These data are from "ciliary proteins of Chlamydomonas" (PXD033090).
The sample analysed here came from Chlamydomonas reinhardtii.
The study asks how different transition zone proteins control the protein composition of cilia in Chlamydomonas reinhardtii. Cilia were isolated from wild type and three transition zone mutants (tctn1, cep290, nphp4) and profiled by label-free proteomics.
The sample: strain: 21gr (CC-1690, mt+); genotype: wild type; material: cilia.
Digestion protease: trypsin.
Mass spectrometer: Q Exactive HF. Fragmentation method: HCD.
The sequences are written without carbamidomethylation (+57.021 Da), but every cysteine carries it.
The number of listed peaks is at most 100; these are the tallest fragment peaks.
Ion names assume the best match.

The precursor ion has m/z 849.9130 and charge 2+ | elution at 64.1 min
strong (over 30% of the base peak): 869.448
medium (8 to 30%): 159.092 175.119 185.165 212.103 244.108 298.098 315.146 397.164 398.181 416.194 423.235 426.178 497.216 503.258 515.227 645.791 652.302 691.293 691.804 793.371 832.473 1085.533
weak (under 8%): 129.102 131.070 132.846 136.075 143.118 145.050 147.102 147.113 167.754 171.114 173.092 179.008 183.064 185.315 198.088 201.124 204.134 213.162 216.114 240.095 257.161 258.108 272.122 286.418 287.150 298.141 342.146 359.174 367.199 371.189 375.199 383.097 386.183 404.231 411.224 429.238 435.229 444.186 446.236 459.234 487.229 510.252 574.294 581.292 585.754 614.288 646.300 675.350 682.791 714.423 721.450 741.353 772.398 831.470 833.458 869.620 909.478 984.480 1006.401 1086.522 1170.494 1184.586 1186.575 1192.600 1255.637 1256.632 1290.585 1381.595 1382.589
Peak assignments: y1+ (147.113), y2+ (204.134), y5+ (375.199), y6+ (446.236), y7+ (503.258), y8+ (574.294), y9+ (675.350), y10+ (772.398), y11+ (869.448), y11++ (435.229), y12+ (984.480), y13+ (1085.533), y14+ (1184.586), y15+ (1255.637), b3+ (258.108), b4+ (444.186), b5+ (515.227), b6+ (614.288), y1-H2O+ (129.102), y17-NH3++ (741.353), b3-H2O+ (240.095), b4-H2O+ (426.178), b5-H2O+ (497.216), a2+ (173.092), a4+ (416.194), a5+ (487.229), int(AGW) (315.146), int(PPTA) (367.199), int(AGWA) (386.183), imm(W) (159.092), y15+ isotope (1256.632)
Top candidate: EAGWAVTDPPTAGAGGGGK
How sure: 99%
Lower-ranked matches: -
Mods: none | Chemical formula: C73H111N21O26 | Theoretical neutral mass: 1697.8009 Da | Mass error: +6.2 ppm | Intensity explained: 47% | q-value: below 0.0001